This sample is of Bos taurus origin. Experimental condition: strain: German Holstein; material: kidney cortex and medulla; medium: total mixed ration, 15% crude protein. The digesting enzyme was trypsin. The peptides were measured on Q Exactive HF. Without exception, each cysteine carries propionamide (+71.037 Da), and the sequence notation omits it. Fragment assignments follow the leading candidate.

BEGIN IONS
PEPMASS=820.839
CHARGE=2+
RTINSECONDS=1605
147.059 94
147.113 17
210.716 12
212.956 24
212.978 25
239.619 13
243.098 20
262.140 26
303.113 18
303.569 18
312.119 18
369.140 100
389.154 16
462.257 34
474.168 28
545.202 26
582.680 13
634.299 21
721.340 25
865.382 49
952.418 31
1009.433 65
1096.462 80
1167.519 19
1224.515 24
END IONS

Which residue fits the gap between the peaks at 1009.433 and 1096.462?
The gap is 87.029, which matches serine (S), residue mass 87.032.

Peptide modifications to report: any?
Yes. Mods: acetylation on the N-terminus.

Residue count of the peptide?
Residues: 17.

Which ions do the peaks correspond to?
147.113 [y1+]; 243.098 [b2+]; 262.140 [y2+]; 303.113 [int CGA]; 389.154 [a3+]; 462.257 [y4+]; 474.168 [b4+]; 545.202 [b5+]; 634.299 [y6+]; 721.340 [y7+]; 865.382 [y9+]; 952.418 [y10+]; 1009.433 [y11+]; 1096.462 [y12+]; 1167.519 [y13+]; 1224.515 [y14+]

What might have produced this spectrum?
[+42.0106]-AECGASGSGSSGDSLDK, almost certain